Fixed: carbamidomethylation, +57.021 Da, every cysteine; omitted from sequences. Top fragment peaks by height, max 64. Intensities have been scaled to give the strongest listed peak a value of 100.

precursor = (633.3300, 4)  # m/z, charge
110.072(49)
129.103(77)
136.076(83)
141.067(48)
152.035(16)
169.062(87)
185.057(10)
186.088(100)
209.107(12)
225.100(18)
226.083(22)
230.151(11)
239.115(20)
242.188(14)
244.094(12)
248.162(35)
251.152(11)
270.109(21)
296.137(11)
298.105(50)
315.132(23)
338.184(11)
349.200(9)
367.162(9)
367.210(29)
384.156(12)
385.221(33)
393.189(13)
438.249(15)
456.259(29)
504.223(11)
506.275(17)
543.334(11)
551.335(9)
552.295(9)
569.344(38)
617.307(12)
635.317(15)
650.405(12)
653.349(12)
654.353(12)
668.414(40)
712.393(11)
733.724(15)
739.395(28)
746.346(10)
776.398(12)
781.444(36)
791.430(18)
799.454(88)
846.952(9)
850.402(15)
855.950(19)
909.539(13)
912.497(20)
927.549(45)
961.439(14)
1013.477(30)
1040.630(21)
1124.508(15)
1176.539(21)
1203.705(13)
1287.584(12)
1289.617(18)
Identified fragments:
b2+: 186.088
y7+: 799.454
b2-NH3+: 169.062
imm(Y): 136.076
y1-H2O+: 129.103
b3-NH3+: 298.105
imm(H): 110.072
y8+: 927.549
y6+: 668.414
y5+: 569.344
y7-H2O+: 781.444
y2+: 248.162
y3+: 385.221
y3-H2O+: 367.210
y4+: 456.259
y20+++: 739.395
b3+: 315.132
internal-NE-H2O: 226.083
y9+: 1040.630
internal-HT: 239.115
y16++: 912.497
y15++: 855.950
internal-SH: 225.100
y14++: 791.430
internal-PASHL: 506.275
y4-H2O+: 438.249
internal-PASHLE: 635.317
internal-LK: 242.188
y10+: 1203.705
internal-PASH: 393.189
y8-H2O+: 909.539
y6-H2O+: 650.405
internal-NE: 244.094
internal-GYY: 384.156
y17+++: 654.353
y2-H2O+: 230.151
internal-SHL: 338.184
internal-ASH: 296.137
internal-HL: 251.152
y12++: 712.393
y15-H2O++: 846.952
y5-H2O+: 551.335
Best match: ANEPASHLESAGYYLKMVIAHTK [90%]
Modifications: none | Formula: C113H176N30O34S | Taxon: Homo sapiens | Order not shown by the fragments: A1-N2, P4-S6, S10-A11, G12-Y13, T22-K23

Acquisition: Material from Homo sapiens was analysed. Precursor fragmentation: HCD.